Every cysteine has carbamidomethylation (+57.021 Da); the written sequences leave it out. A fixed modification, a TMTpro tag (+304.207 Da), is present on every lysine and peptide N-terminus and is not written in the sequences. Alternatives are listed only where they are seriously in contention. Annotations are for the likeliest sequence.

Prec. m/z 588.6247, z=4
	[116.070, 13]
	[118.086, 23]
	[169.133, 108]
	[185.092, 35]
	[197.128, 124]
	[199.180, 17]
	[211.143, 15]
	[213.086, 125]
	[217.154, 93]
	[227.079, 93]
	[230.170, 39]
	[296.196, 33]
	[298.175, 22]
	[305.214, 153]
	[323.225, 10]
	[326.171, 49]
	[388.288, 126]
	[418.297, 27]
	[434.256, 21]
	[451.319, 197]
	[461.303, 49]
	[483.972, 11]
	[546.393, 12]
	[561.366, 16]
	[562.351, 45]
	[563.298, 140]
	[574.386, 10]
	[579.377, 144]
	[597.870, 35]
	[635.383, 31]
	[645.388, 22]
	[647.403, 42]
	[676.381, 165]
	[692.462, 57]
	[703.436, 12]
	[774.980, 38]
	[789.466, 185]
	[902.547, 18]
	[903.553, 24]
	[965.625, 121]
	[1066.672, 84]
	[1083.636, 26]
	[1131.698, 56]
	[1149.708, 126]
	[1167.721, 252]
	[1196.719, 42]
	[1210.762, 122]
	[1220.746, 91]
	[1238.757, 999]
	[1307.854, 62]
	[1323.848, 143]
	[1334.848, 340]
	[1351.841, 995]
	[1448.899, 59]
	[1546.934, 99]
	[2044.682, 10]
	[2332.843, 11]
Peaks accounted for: 451.319 y1, 579.377 y2, 692.462 y3, 434.256 b1, 563.298 b2, 676.381 b3, 789.466 b4, 902.547 b5, 1334.848 b6, 1546.934 b8, 561.366 y2-H2O, 562.351 y2-NH3, 903.553 y5-NH3, 326.171 int(PDI), 645.388 int(KPD), 305.214 intact tag
Top hit: EELLIKPDILQK
Reliability: 99%
Elemental formula: C90[13C]21H190N18[15N]6O29 | Monoisotopic mass: 2350.4657 Da | Mass error: +1.7 ppm | Matched intensity: 28% | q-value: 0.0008 | Order taken from the database: P7-D8

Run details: Digestion enzyme: trypsin. The data come from Orbitrap Exploris 480. The peak lists were processed by MaxQuant, which moves fragments of known charge to their 1+ m/z.